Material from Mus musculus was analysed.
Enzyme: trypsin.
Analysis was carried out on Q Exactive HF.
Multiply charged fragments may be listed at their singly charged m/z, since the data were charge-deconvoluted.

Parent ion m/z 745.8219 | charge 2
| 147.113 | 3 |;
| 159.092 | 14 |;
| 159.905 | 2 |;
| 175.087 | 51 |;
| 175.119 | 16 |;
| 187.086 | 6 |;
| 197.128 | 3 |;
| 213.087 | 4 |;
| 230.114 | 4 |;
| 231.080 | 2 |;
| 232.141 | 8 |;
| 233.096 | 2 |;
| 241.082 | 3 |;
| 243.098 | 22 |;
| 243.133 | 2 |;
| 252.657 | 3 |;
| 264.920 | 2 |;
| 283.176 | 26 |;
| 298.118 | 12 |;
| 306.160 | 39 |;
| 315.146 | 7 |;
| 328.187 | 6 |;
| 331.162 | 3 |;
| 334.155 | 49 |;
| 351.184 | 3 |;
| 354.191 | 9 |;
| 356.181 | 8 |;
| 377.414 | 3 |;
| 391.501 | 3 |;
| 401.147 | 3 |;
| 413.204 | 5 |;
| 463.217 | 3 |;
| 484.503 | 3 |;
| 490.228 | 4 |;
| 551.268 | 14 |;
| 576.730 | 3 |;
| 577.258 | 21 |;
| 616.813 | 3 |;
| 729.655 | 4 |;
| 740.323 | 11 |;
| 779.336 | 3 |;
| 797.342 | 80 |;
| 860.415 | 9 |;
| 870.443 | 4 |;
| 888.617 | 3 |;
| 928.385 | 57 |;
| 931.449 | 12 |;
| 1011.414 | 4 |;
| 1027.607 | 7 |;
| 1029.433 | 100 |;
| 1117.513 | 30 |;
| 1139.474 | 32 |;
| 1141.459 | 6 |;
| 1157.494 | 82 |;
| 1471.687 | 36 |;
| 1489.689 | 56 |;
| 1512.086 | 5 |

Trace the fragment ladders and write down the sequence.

For precursor m/z 745.8219 and charge 2+: neutral mass 1489.629 Da.

The y ladder begins at 19.018 (water plus a proton) and is read from the C-terminus:
y1 175.119: +156.101 = R
y2 232.141: +57.022 = G
y4 490.228: +258.087 = a gap consistent with E + E
y5 577.258: +87.030 = S
y6 740.323: +163.065 = Y
y7 797.342: +57.019 = G
y8 928.385: +131.043 = M
y9 1029.433: +101.048 = T
y10 1157.494: +128.061 = Q
Step from the final y ion to the whole peptide (MH+): 333.14 = a gap that fits F + W (order open)

Partial sequence: [333.14]QTMGYS[258.087]GR.

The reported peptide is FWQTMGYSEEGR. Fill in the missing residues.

- FW: calculated 333.148, observed 333.14
- EE: calculated 258.085, observed 258.087
Peptide mass: 1489.630 Da (calculated).

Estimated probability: 99%
Assignments:
- y_1, 175.119
- y_2, 232.141
- y_4, 490.228
- y_5, 577.258
- y_6, 740.323
- y_7, 797.342
- y_8, 928.385
- y_9, 1029.433
- y_10, 1157.494
- b_2, 334.155
- y_7-H2O, 779.336
- y_9-H2O, 1011.414
- y_10-H2O, 1139.474
- a_2, 306.160
- internal-QT, 230.114
- internal-TM, 233.096
- internal-WQ, 315.146
- imm W, 159.092